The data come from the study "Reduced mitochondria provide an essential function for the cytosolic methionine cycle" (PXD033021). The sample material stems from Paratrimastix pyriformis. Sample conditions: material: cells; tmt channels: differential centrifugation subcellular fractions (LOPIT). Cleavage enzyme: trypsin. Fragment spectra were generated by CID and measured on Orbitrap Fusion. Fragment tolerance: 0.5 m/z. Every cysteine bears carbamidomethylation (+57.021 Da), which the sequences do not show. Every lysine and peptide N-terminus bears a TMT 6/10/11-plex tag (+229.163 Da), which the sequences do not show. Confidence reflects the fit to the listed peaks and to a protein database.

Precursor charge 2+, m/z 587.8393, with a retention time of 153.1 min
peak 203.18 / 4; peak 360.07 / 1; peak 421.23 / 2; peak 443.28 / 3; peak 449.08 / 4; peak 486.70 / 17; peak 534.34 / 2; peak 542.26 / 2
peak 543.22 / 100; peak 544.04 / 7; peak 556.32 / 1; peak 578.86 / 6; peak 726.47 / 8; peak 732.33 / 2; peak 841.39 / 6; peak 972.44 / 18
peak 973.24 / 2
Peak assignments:
203.18	y2 +LA
449.08	y4 +DM
732.33	y7 +LGL
443.28	b3 +GGV
556.32	b4 +L
726.47	b6 +GL
841.39	b7 +D
972.44	b8 +M
578.86	precursor-H2O++
Candidate sequences: {"GGVLGLDMLA": 0.99}
Molecular formula: C49[13C]4H92N11[15N]O15S
Calculated mass: 1173.6630 Da
Explained intensity: 28%
Backbone bonds with an ion: 5 of 9
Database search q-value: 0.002
Organism: Paratrimastix pyriformis
Measured neutral mass: 1173.664 Da
Specificity: one end was not made by the enzyme
Order not shown by the fragments: G1-V3, G5-L6, L9-A10